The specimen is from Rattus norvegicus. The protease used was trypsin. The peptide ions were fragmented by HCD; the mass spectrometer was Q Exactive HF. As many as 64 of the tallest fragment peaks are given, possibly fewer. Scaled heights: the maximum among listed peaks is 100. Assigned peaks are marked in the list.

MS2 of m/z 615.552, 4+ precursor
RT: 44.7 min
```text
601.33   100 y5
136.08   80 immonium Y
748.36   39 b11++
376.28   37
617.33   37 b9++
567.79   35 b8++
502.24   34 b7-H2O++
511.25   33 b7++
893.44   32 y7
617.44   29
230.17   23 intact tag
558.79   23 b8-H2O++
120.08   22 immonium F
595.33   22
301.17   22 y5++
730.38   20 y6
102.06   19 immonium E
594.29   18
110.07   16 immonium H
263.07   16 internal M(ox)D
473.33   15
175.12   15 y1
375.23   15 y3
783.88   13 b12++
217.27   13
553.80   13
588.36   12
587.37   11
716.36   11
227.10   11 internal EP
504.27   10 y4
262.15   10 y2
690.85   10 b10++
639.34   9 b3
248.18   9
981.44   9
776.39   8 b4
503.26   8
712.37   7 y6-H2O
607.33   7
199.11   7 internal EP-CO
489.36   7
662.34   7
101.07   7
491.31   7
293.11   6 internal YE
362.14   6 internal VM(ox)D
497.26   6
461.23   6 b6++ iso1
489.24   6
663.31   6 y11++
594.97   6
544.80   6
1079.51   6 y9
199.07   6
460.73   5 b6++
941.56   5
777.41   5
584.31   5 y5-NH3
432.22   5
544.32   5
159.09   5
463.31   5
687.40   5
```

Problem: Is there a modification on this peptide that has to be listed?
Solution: Yes. The peptide carries the following: a TMT 6/10/11-plex tag on the N-terminus and oxidation on M10.

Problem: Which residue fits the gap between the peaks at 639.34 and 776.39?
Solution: Observed 137.05, residue mass 137.06, matched to histidine (H).

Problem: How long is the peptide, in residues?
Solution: The peptide has 19 residues.

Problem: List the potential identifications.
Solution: (tmt)-FFDHSGTLVM(ox)DAYEPEISR
Certainty: very high

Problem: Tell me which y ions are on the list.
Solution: y1, y2, y3, y4, y5, y6, y7, y9 and y11.

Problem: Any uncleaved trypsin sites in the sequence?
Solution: There are none.